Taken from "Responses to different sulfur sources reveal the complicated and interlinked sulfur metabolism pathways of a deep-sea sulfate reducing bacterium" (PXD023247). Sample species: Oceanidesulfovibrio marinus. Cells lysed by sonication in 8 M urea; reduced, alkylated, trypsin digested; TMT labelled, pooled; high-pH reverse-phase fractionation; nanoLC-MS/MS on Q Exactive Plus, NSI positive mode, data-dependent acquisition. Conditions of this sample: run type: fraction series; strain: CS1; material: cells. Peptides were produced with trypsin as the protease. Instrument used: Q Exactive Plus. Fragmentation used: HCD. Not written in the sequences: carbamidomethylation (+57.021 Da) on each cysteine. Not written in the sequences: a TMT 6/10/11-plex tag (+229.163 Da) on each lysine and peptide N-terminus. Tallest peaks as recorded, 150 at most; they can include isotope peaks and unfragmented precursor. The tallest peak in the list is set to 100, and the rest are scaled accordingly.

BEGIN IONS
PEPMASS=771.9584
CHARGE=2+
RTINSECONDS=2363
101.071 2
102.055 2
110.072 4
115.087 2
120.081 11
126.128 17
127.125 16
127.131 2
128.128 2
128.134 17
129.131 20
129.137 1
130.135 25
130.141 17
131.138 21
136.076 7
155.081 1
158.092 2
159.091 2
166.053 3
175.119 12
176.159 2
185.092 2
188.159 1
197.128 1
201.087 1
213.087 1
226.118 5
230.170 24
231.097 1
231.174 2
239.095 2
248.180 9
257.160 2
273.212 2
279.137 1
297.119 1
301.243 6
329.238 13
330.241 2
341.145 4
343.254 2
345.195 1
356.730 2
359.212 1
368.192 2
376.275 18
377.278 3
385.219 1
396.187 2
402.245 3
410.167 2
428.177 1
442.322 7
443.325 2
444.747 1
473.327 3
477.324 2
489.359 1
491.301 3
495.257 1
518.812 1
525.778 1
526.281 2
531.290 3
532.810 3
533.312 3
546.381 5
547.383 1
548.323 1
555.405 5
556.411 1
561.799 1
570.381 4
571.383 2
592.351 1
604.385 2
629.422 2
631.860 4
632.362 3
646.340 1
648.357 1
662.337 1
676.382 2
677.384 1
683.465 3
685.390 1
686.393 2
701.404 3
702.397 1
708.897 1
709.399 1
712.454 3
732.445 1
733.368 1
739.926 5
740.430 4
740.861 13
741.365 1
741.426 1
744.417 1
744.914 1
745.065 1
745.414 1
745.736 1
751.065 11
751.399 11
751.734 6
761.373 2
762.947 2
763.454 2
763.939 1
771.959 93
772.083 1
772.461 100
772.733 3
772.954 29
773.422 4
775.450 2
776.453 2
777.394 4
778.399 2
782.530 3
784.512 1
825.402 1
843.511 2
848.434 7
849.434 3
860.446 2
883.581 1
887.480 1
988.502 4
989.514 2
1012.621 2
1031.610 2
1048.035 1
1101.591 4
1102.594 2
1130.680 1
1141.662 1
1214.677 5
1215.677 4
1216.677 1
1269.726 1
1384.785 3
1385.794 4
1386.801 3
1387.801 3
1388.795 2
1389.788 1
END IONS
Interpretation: VLIQVTEEQVR
Confidence in the match: near certain, 99%
Runners-up: none in contention
Precursor error: +2.8 ppm
Matched intensity: 59%
Bond coverage: 10 of 10
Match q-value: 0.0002
Protein: ATP-dependent 6-phosphofructokinase (DQK91_12980, A0A6P1ZFX2)
Location: 40-50
Species: Oceanidesulfovibrio marinus
Neutral mass: 1541.902 Da
Residues the ladder does not order: none
Fragment ions:
772.461 → precursor++ M+1
771.959 → precursor++
130.135 → tag reporter
230.170 → whole tag
131.138 → tag reporter
129.131 → tag reporter
128.134 → tag reporter
126.128 → tag reporter
130.141 → tag reporter
127.125 → tag reporter
329.238 → b_1+
175.119 → y_1+
442.322 → b_2+
301.243 → a_1+
555.405 → b_3+
1214.677 → y_10+
1101.591 → y_9+
988.502 → y_8+
1215.677 → y_10+ M+1
683.465 → b_4+
402.245 → y_3+
782.530 → b_5+
531.290 → y_4+
761.373 → y_6+
102.055 → immonium E
763.454 → precursor-H2O++ M+1
1102.594 → y_9+ M+1
231.174 → whole tag M+1
158.092 → y_1-NH3+
101.071 → immonium Q
762.947 → precursor-H2O++
443.325 → b_2+ M+1
330.241 → b_1+ M+1
860.446 → y_7+
1012.621 → b_7+
128.128 → tag reporter
257.160 → y_2-NH3+
127.131 → tag reporter
129.137 → tag reporter
1141.662 → b_8+
883.581 → b_6+
556.411 → b_3+ M+1
1269.726 → b_9+
1216.677 → y_10+ M+2
385.219 → y_3-NH3+